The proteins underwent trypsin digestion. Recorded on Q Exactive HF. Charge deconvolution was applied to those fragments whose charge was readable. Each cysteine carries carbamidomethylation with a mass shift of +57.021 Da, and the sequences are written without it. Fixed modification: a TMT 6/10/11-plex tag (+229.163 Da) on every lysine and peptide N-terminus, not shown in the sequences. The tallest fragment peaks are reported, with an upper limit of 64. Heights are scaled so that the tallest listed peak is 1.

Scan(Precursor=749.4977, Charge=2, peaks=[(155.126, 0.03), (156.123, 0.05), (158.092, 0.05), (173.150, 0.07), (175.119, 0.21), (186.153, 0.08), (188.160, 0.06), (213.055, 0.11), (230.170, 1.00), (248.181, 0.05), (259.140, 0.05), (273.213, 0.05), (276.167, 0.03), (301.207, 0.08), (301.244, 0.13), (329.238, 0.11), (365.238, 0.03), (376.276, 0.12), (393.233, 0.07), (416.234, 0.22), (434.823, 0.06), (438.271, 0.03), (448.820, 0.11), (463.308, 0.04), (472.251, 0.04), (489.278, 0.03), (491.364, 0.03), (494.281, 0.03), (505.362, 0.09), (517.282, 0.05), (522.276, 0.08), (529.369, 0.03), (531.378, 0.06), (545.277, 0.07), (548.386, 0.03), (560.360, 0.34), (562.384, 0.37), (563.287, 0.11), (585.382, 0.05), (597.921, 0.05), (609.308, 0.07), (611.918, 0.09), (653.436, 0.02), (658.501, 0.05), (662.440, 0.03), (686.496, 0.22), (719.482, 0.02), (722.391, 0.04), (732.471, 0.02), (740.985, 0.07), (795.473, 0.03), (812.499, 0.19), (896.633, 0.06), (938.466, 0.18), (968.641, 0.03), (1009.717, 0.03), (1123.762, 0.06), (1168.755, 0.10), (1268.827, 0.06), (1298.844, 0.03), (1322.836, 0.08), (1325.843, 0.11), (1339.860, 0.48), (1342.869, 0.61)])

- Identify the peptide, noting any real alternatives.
  VKPLLNSIR - 98%

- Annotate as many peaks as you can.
  cleaved tag = 230.170, b6^2 = 562.384, b2 = 686.496, y1 = 175.119, y7 = 812.499, a1 = 301.244, b1 = 329.238, b4^2 = 448.820, b5^2 = 505.362, precursor-NH3^2 = 740.985, b6 = 1123.762, b4 = 896.633, a2 = 658.501, y1-NH3 = 158.092, y8^2 = 585.382, y4-NH3 = 472.251, y7-NH3 = 795.473, internal PLLN = 438.271, b5 = 1009.717, y4 = 489.278, b8^2 = 662.440, b8-H2O^2 = 653.436